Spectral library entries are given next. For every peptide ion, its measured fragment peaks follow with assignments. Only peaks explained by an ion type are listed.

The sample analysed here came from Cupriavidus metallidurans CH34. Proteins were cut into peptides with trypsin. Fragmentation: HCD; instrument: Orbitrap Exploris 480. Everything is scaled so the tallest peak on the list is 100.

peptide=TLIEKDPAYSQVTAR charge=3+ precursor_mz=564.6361
158.092	15	y_1-NH3
175.119	30	y_1
187.144	100	a_2
215.139	34	b_2
347.204	29	y_3
446.272	24	y_4
557.299	11	y_5-NH3
574.331	23	y_5
618.314	13	y_11²⁺
661.365	39	y_6
824.431	20	y_7
850.474	13	b_8-H2O
868.485	13	b_8
992.508	54	y_9
1107.541	15	y_10
How sure: 99%

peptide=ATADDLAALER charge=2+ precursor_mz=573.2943
145.097	93	a_2
155.081	59	b_2-H2O
158.093	17	y_1-NH3
173.092	79	b_2
175.119	94	y_1
226.119	51	b_3-H2O
244.129	35	b_3
302.099	26	internal-ADD
488.285	42	y_4
559.319	87	y_5
672.402	59	y_6
787.426	54	y_7
884.449	27	y_8-H2O
902.457	82	y_8
973.493	100	y_9
How sure: 99%

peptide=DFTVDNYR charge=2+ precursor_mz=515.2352
120.081	50	imm. F
136.076	13	imm. Y
175.118	20	y_1
235.107	100	a_2
263.103	14	b_2
346.140	9	b_3-H2O
364.149	6	b_3
435.197	6	y_3-NH3
452.228	23	y_3
506.724	34	precursor-NH3²⁺
567.252	42	y_4
666.321	30	y_5
767.368	50	y_6
How sure: 99%

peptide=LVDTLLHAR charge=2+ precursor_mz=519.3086
110.071	12	imm. H
175.119	23	y_1
185.165	98	a_2
187.144	14	internal-TL-CO
213.159	18	b_2
215.139	10	internal-TL
217.082	7	internal-DT
246.156	9	y_2
251.150	6	internal-LH
298.140	4	internal-VDT-H2O
316.151	4	internal-VDT
328.186	7	b_3
366.188	8	y_3-NH3
383.214	18	y_3
411.225	5	b_4-H2O
443.249	4	internal-DTLL
462.773	4	y_8²⁺
496.300	28	y_4
609.384	19	y_5
693.411	4	y_6-NH3
710.433	39	y_6
807.441	11	y_7-H2O
825.457	100	y_7
924.528	15	y_8
How sure: 99%